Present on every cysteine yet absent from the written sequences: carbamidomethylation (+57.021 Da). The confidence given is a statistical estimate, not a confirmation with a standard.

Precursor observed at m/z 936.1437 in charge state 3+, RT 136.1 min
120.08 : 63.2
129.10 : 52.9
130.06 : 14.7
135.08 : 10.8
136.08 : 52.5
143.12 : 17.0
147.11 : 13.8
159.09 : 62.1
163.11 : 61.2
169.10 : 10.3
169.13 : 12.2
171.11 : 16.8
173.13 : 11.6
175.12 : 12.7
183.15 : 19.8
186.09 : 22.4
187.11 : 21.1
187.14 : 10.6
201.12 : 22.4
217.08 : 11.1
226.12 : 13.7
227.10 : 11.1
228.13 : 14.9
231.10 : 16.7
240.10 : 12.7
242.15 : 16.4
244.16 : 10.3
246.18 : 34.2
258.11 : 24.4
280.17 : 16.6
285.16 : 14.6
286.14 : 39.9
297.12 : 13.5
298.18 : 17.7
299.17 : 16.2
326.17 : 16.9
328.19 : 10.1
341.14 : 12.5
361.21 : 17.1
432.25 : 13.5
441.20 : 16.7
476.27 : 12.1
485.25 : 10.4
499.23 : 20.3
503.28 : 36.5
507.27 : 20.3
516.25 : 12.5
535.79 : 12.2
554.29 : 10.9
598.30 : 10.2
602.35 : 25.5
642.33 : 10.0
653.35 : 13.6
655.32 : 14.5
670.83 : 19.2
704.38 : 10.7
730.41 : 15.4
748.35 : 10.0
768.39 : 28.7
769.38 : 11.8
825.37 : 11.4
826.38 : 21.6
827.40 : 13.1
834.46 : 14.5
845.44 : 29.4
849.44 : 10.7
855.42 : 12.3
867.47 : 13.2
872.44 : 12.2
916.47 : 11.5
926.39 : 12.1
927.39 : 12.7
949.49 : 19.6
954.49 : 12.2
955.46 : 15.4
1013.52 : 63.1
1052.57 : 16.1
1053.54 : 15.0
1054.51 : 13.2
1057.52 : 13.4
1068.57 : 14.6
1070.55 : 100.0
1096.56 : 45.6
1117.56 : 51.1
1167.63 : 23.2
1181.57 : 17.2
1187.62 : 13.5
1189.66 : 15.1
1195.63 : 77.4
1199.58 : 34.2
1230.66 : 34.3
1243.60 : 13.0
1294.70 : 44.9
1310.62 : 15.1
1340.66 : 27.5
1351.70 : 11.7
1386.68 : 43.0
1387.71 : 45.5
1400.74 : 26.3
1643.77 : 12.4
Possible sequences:
1) GALWGLVHDFVVGQQEGPADQVAADVK: high
Elemental formula: C126H192N34O39 | Precursor mass error: +0.2 ppm | Bond coverage: 20 of 26 | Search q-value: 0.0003 | Protein: MMS19 nucleotide excision repair protein homolog (MMS19, Q96T76) | Protein positions: 14-40 | Measured neutral mass: 2805.409 Da | Termini: one end was not made by the enzyme
Fragment annotation:
* 120.08 = imm. F
* 129.10 = y1-18
* 147.11 = y1
* 159.09 = imm. W
* 226.12 = int GPA
* 242.15 = b3
* 246.18 = y2
* 258.11 = int AAD
* 285.16 = int VGQ
* 286.14 = int ADV
* 299.17 = int QVA
* 341.14 = int GPAD
* 361.21 = y3
* 432.25 = y4
* 485.25 = b5
* 499.23 = int VHDF
* 503.28 = y5
* 507.27 = y10^2
* 535.79 = y11^2
* 598.30 = b11^2
* 602.35 = y6
* 655.32 = y13-18^2
* 730.41 = y7
* 748.35 = y15-17^2
* 834.46 = b8
* 845.44 = y8
* 916.47 = y9
* 949.49 = b9
* 1013.52 = y10
* 1053.54 = y11-17
* 1068.57 = a10
* 1070.55 = y11
* 1096.56 = b10
* 1167.63 = a11
* 1181.57 = y12-18
* 1195.63 = b11
* 1199.58 = y12
* 1294.70 = b12
* 1310.62 = y13-17
* 1351.70 = b13

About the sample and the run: Species of origin: Homo sapiens. Recorded for this sample: strain: HEK293T; material: cells; genotype: 3x-FLAG-viperin overexpression; treatment: anti-FLAG pull-down; extract: anti-FLAG immunoprecipitation. Protein digestion was performed with trypsin. The fragmentation method was HCD, and the measurements were made on Orbitrap Fusion.